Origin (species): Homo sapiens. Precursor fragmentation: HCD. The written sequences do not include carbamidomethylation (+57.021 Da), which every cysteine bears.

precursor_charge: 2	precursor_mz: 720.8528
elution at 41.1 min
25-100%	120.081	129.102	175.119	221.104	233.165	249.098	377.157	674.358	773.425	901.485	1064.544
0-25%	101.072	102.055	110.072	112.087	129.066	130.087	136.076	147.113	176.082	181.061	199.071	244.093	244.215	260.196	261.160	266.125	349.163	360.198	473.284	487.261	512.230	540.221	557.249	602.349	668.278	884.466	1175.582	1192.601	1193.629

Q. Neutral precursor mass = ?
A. Take the m/z, subtract 1.00728, multiply what remains by 2, and you get 1439.691 Da.

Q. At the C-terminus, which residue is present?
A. That is arginine (R).

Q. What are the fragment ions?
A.
249.098 b2
377.157 b3
674.358 y6
221.104 a2
773.425 y7
1064.544 y9
901.485 y8
175.119 y1
101.072 imm. Q
668.278 b5
110.072 imm. H
540.221 b4
136.076 imm. Y
349.163 a3
266.125 int. HQ
884.466 y8-NH3
360.198 y3
1175.582 y10-NH3
557.249 int. HQYQ
1192.601 y10
112.087 imm. R-NH3
473.284 y4

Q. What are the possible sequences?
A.
1. (-17.03)-QHQYQVSNLGQR (near certain)

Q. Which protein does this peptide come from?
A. Integrin alpha-M (ITGAM, P11215), residues 952 to 963.

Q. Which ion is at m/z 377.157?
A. That's b3 at m/z 377.157, in other words the first 3 residues (QHQ), charge 1+.

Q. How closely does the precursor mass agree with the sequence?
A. Against the calculated m/z of 720.8526, the error is +0.3 ppm.